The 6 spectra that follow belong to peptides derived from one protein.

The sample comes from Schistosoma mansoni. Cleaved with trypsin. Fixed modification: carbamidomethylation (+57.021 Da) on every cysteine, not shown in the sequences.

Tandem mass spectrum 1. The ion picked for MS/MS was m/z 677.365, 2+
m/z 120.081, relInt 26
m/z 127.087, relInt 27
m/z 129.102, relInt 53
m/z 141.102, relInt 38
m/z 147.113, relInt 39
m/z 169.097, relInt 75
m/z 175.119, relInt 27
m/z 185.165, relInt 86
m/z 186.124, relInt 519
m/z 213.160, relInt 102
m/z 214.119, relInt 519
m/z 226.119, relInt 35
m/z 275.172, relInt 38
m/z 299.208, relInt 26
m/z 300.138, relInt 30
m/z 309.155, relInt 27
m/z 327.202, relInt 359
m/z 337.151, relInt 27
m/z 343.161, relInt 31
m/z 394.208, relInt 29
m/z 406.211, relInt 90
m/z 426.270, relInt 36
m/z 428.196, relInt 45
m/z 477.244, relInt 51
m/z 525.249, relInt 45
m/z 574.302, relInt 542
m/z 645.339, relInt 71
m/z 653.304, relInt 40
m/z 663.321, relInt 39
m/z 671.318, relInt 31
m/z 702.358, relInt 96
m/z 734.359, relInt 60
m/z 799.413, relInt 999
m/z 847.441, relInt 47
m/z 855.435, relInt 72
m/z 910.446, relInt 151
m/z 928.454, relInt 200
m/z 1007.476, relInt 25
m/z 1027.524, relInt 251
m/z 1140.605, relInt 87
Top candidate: NVIVEPGAPAMGAK - almost certain
Peaks accounted for:
m/z 120.081, relInt 26, annotation unknown
m/z 127.087, relInt 27, annotation unknown
m/z 129.102, relInt 53, annotation y1-18
m/z 141.102, relInt 38, annotation internal AP-28
m/z 147.113, relInt 39, annotation y1
m/z 169.097, relInt 75, annotation internal AP
m/z 175.119, relInt 27, annotation unknown
m/z 185.165, relInt 86, annotation internal VI-28
m/z 186.124, relInt 519, annotation a2
m/z 213.160, relInt 102, annotation internal VI
m/z 214.119, relInt 519, annotation b2
m/z 226.119, relInt 35, annotation internal PGA
m/z 275.172, relInt 38, annotation y3
m/z 299.208, relInt 26, annotation a3
m/z 300.138, relInt 30, annotation internal PAM
m/z 309.155, relInt 27, annotation unknown
m/z 327.202, relInt 359, annotation b3
m/z 337.151, relInt 27, annotation unknown
m/z 343.161, relInt 31, annotation unknown
m/z 394.208, relInt 29, annotation internal PGAPA
m/z 406.211, relInt 90, annotation y4
m/z 426.270, relInt 36, annotation b4
m/z 428.196, relInt 45, annotation internal PAMGA
m/z 477.244, relInt 51, annotation y5
m/z 525.249, relInt 45, annotation internal PGAPAM
m/z 574.302, relInt 542, annotation y6
m/z 645.339, relInt 71, annotation y7
m/z 653.304, relInt 40, annotation unknown
m/z 663.321, relInt 39, annotation unknown
m/z 671.318, relInt 31, annotation unknown
m/z 702.358, relInt 96, annotation y8
m/z 734.359, relInt 60, annotation unknown
m/z 799.413, relInt 999, annotation y9
m/z 847.441, relInt 47, annotation unknown
m/z 855.435, relInt 72, annotation unknown
m/z 910.446, relInt 151, annotation y10-18
m/z 928.454, relInt 200, annotation y10
m/z 1007.476, relInt 25, annotation unknown
m/z 1027.524, relInt 251, annotation y11
m/z 1140.605, relInt 87, annotation y12

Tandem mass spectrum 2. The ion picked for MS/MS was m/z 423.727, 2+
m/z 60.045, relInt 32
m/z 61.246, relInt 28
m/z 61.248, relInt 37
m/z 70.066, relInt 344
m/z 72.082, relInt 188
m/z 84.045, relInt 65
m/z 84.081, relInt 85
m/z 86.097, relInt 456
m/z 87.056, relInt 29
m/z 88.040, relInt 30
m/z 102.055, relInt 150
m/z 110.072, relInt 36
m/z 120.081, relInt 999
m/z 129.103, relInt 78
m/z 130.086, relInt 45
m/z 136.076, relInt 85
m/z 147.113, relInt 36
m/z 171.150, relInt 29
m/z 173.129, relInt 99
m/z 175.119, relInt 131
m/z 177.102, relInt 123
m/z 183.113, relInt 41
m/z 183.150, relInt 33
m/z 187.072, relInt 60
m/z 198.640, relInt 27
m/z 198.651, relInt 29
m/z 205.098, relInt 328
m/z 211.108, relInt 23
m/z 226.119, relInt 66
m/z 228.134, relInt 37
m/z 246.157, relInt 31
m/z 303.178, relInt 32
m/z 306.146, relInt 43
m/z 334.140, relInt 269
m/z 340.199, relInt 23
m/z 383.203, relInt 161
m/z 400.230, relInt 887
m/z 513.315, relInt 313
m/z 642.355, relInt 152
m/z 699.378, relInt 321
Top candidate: FGELPGAR - almost certain
Peaks accounted for:
m/z 60.045, relInt 32, annotation unknown
m/z 61.246, relInt 28, annotation unknown
m/z 61.248, relInt 37, annotation unknown
m/z 70.066, relInt 344, annotation Imm-P
m/z 72.082, relInt 188, annotation unknown
m/z 84.045, relInt 65, annotation Imm-E-18
m/z 84.081, relInt 85, annotation unknown
m/z 86.097, relInt 456, annotation Imm-L/I
m/z 87.056, relInt 29, annotation unknown
m/z 88.040, relInt 30, annotation unknown
m/z 102.055, relInt 150, annotation Imm-E
m/z 110.072, relInt 36, annotation unknown
m/z 120.081, relInt 999, annotation Imm-F
m/z 129.103, relInt 78, annotation unknown
m/z 130.086, relInt 45, annotation unknown
m/z 136.076, relInt 85, annotation unknown
m/z 147.113, relInt 36, annotation unknown
m/z 171.150, relInt 29, annotation unknown
m/z 173.129, relInt 99, annotation unknown
m/z 175.119, relInt 131, annotation y1
m/z 177.102, relInt 123, annotation a2
m/z 183.113, relInt 41, annotation unknown
m/z 183.150, relInt 33, annotation unknown
m/z 187.072, relInt 60, annotation internal GE
m/z 198.640, relInt 27, annotation unknown
m/z 198.651, relInt 29, annotation unknown
m/z 205.098, relInt 328, annotation b2
m/z 211.108, relInt 23, annotation unknown
m/z 226.119, relInt 66, annotation internal PGA
m/z 228.134, relInt 37, annotation unknown
m/z 246.157, relInt 31, annotation y2
m/z 303.178, relInt 32, annotation y3
m/z 306.146, relInt 43, annotation a3
m/z 334.140, relInt 269, annotation b3
m/z 340.199, relInt 23, annotation unknown
m/z 383.203, relInt 161, annotation y4-17
m/z 400.230, relInt 887, annotation y4
m/z 513.315, relInt 313, annotation y5
m/z 642.355, relInt 152, annotation y6
m/z 699.378, relInt 321, annotation y7

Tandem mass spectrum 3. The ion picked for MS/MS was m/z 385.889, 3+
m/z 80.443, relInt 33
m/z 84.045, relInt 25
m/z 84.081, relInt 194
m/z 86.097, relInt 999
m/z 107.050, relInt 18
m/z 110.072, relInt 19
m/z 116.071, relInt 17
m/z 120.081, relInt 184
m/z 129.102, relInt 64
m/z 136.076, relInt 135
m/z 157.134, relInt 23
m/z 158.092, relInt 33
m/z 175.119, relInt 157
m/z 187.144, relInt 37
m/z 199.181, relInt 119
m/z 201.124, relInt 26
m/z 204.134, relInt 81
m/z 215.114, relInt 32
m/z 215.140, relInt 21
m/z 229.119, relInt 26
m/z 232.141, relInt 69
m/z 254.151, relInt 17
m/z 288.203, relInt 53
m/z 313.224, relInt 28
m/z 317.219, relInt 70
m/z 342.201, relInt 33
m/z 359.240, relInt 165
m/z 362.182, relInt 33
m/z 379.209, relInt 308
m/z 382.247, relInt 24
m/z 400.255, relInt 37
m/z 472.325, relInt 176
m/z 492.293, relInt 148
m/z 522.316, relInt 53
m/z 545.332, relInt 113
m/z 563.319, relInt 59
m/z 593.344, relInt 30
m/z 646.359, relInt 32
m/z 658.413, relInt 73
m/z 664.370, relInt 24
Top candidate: KAISYTLFGR - almost certain
Peaks accounted for:
m/z 80.443, relInt 33, annotation unknown
m/z 84.045, relInt 25, annotation unknown
m/z 84.081, relInt 194, annotation Imm-K-17
m/z 86.097, relInt 999, annotation Imm-L/I
m/z 107.050, relInt 18, annotation unknown
m/z 110.072, relInt 19, annotation unknown
m/z 116.071, relInt 17, annotation unknown
m/z 120.081, relInt 184, annotation Imm-F
m/z 129.102, relInt 64, annotation unknown
m/z 136.076, relInt 135, annotation Imm-Y
m/z 157.134, relInt 23, annotation unknown
m/z 158.092, relInt 33, annotation y1-17
m/z 175.119, relInt 157, annotation y1
m/z 187.144, relInt 37, annotation internal TL-28
m/z 199.181, relInt 119, annotation unknown
m/z 201.124, relInt 26, annotation internal IS
m/z 204.134, relInt 81, annotation unknown
m/z 215.114, relInt 32, annotation y2-17
m/z 215.140, relInt 21, annotation internal TL
m/z 229.119, relInt 26, annotation unknown
m/z 232.141, relInt 69, annotation y2
m/z 254.151, relInt 17, annotation unknown
m/z 288.203, relInt 53, annotation unknown
m/z 313.224, relInt 28, annotation b3
m/z 317.219, relInt 70, annotation unknown
m/z 342.201, relInt 33, annotation unknown
m/z 359.240, relInt 165, annotation unknown
m/z 362.182, relInt 33, annotation y3-17
m/z 379.209, relInt 308, annotation y3
m/z 382.247, relInt 24, annotation b4-18
m/z 400.255, relInt 37, annotation b4
m/z 472.325, relInt 176, annotation unknown
m/z 492.293, relInt 148, annotation y4
m/z 522.316, relInt 53, annotation unknown
m/z 545.332, relInt 113, annotation unknown
m/z 563.319, relInt 59, annotation b5
m/z 593.344, relInt 30, annotation y5
m/z 646.359, relInt 32, annotation b6-18
m/z 658.413, relInt 73, annotation unknown
m/z 664.370, relInt 24, annotation b6

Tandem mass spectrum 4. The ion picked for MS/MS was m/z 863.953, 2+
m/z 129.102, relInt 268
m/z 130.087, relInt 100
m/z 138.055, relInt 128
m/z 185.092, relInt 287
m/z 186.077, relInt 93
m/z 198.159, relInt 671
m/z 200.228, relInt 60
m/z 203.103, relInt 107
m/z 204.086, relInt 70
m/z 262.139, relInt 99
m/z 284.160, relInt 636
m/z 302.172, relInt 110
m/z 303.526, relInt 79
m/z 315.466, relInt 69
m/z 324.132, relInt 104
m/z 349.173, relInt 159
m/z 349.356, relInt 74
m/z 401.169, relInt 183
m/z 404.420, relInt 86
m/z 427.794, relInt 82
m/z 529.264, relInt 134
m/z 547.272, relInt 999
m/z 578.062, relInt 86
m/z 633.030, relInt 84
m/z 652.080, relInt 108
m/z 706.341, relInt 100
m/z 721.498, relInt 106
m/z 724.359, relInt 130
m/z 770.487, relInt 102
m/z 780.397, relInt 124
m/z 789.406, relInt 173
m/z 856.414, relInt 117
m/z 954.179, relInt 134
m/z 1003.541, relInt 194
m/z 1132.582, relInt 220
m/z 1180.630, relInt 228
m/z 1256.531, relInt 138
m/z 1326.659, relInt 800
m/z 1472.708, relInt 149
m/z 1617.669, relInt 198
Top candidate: TTVVGHETINKPTSDK - almost certain
Peaks accounted for:
m/z 129.102, relInt 268, annotation y1-18
m/z 130.087, relInt 100, annotation y1-17
m/z 138.055, relInt 128, annotation unknown
m/z 185.092, relInt 287, annotation b2-18
m/z 186.077, relInt 93, annotation unknown
m/z 198.159, relInt 671, annotation unknown
m/z 200.228, relInt 60, annotation unknown
m/z 203.103, relInt 107, annotation b2
m/z 204.086, relInt 70, annotation unknown
m/z 262.139, relInt 99, annotation y2
m/z 284.160, relInt 636, annotation b3-18
m/z 302.172, relInt 110, annotation b3
m/z 303.526, relInt 79, annotation unknown
m/z 315.466, relInt 69, annotation unknown
m/z 324.132, relInt 104, annotation internal GHE
m/z 349.173, relInt 159, annotation y3
m/z 349.356, relInt 74, annotation unknown
m/z 401.169, relInt 183, annotation internal PTSD
m/z 404.420, relInt 86, annotation unknown
m/z 427.794, relInt 82, annotation unknown
m/z 529.264, relInt 134, annotation y5-18
m/z 547.272, relInt 999, annotation y5
m/z 578.062, relInt 86, annotation unknown
m/z 633.030, relInt 84, annotation unknown
m/z 652.080, relInt 108, annotation unknown
m/z 706.341, relInt 100, annotation unknown
m/z 721.498, relInt 106, annotation unknown
m/z 724.359, relInt 130, annotation b7
m/z 770.487, relInt 102, annotation unknown
m/z 780.397, relInt 124, annotation unknown
m/z 789.406, relInt 173, annotation y7
m/z 856.414, relInt 117, annotation unknown
m/z 954.179, relInt 134, annotation unknown
m/z 1003.541, relInt 194, annotation y9
m/z 1132.582, relInt 220, annotation y10
m/z 1180.630, relInt 228, annotation b11
m/z 1256.531, relInt 138, annotation unknown
m/z 1326.659, relInt 800, annotation y12
m/z 1472.708, relInt 149, annotation unknown
m/z 1617.669, relInt 198, annotation unknown

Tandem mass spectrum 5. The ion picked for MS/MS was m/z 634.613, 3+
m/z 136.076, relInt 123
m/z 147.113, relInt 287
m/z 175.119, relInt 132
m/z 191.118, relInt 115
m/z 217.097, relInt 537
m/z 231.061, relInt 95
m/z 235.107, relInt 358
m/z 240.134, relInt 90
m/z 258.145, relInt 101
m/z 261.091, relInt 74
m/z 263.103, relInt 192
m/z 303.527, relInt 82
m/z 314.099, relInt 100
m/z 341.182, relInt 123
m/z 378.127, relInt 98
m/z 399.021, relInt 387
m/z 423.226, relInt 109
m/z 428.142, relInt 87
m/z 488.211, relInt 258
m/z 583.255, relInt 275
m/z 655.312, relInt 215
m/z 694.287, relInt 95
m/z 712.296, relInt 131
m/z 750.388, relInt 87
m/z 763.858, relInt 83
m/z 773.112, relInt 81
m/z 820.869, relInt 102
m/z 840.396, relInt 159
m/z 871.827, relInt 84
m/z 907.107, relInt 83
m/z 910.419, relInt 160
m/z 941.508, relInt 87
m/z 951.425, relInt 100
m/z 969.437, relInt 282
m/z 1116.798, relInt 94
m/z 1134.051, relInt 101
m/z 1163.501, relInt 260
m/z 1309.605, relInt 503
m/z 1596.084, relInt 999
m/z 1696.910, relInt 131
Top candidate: FDDTNPDKEKECFEK - almost certain
Peaks accounted for:
m/z 136.076, relInt 123, annotation unknown
m/z 147.113, relInt 287, annotation y1
m/z 175.119, relInt 132, annotation unknown
m/z 191.118, relInt 115, annotation unknown
m/z 217.097, relInt 537, annotation unknown
m/z 231.061, relInt 95, annotation unknown
m/z 235.107, relInt 358, annotation a2
m/z 240.134, relInt 90, annotation unknown
m/z 258.145, relInt 101, annotation y2-18
m/z 261.091, relInt 74, annotation unknown
m/z 263.103, relInt 192, annotation b2
m/z 303.527, relInt 82, annotation unknown
m/z 314.099, relInt 100, annotation unknown
m/z 341.182, relInt 123, annotation internal PDK
m/z 378.127, relInt 98, annotation b3
m/z 399.021, relInt 387, annotation unknown
m/z 423.226, relInt 109, annotation y3
m/z 428.142, relInt 87, annotation unknown
m/z 488.211, relInt 258, annotation unknown
m/z 583.255, relInt 275, annotation y4
m/z 655.312, relInt 215, annotation y10^2+
m/z 694.287, relInt 95, annotation y5-18
m/z 712.296, relInt 131, annotation y5
m/z 750.388, relInt 87, annotation unknown
m/z 763.858, relInt 83, annotation unknown
m/z 773.112, relInt 81, annotation unknown
m/z 820.869, relInt 102, annotation unknown
m/z 840.396, relInt 159, annotation y6
m/z 871.827, relInt 84, annotation unknown
m/z 907.107, relInt 83, annotation unknown
m/z 910.419, relInt 160, annotation unknown
m/z 941.508, relInt 87, annotation unknown
m/z 951.425, relInt 100, annotation y7-18
m/z 969.437, relInt 282, annotation y7
m/z 1116.798, relInt 94, annotation unknown
m/z 1134.051, relInt 101, annotation unknown
m/z 1163.501, relInt 260, annotation unknown
m/z 1309.605, relInt 503, annotation y10
m/z 1596.084, relInt 999, annotation unknown
m/z 1696.910, relInt 131, annotation unknown

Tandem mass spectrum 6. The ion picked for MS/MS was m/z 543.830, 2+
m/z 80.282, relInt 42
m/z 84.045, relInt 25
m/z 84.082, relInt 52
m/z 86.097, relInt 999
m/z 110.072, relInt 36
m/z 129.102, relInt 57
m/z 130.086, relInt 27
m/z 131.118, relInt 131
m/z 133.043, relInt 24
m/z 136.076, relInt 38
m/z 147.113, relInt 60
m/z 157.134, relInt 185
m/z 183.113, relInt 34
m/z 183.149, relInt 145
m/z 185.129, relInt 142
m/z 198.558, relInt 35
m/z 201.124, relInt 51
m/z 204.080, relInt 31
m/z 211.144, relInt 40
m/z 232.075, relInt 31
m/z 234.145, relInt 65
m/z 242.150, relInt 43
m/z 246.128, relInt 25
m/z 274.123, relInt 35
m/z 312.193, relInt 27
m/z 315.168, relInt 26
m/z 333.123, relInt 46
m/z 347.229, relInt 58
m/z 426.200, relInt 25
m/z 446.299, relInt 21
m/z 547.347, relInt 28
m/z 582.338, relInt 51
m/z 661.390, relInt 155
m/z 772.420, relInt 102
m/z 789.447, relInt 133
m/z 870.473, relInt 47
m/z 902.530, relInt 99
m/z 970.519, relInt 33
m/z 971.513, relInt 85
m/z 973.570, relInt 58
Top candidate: LALQNTVLSK - almost certain
Peaks accounted for:
m/z 80.282, relInt 42, annotation unknown
m/z 84.045, relInt 25, annotation Imm-Q-17
m/z 84.082, relInt 52, annotation Imm-K-17
m/z 86.097, relInt 999, annotation Imm-L/I
m/z 110.072, relInt 36, annotation unknown
m/z 129.102, relInt 57, annotation y1-18
m/z 130.086, relInt 27, annotation y1-17
m/z 131.118, relInt 131, annotation unknown
m/z 133.043, relInt 24, annotation unknown
m/z 136.076, relInt 38, annotation unknown
m/z 147.113, relInt 60, annotation y1
m/z 157.134, relInt 185, annotation a2
m/z 183.113, relInt 34, annotation internal TV-18
m/z 183.149, relInt 145, annotation unknown
m/z 185.129, relInt 142, annotation b2
m/z 198.558, relInt 35, annotation unknown
m/z 201.124, relInt 51, annotation internal TV
m/z 204.080, relInt 31, annotation unknown
m/z 211.144, relInt 40, annotation unknown
m/z 232.075, relInt 31, annotation unknown
m/z 234.145, relInt 65, annotation y2
m/z 242.150, relInt 43, annotation internal LQ
m/z 246.128, relInt 25, annotation unknown
m/z 274.123, relInt 35, annotation unknown
m/z 312.193, relInt 27, annotation unknown
m/z 315.168, relInt 26, annotation internal NTV
m/z 333.123, relInt 46, annotation unknown
m/z 347.229, relInt 58, annotation y3
m/z 426.200, relInt 25, annotation unknown
m/z 446.299, relInt 21, annotation y4
m/z 547.347, relInt 28, annotation y5
m/z 582.338, relInt 51, annotation unknown
m/z 661.390, relInt 155, annotation y6
m/z 772.420, relInt 102, annotation y7-17
m/z 789.447, relInt 133, annotation y7
m/z 870.473, relInt 47, annotation unknown
m/z 902.530, relInt 99, annotation y8
m/z 970.519, relInt 33, annotation unknown
m/z 971.513, relInt 85, annotation unknown
m/z 973.570, relInt 58, annotation y9

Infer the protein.
Proline--tRNA ligase (A0A3Q0KMZ1).

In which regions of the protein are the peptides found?
FGELPGAR (171-178), FDDTNPDKEKECFEK (220-234), LALQNTVLSK (410-419), TTVVGHETINKPTSDK (775-790), NVIVEPGAPAMGAK (1288-1301), KAISYTLFGR (1335-1344).

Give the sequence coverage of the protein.
The covered part amounts to 73 of 1346 residues (5%).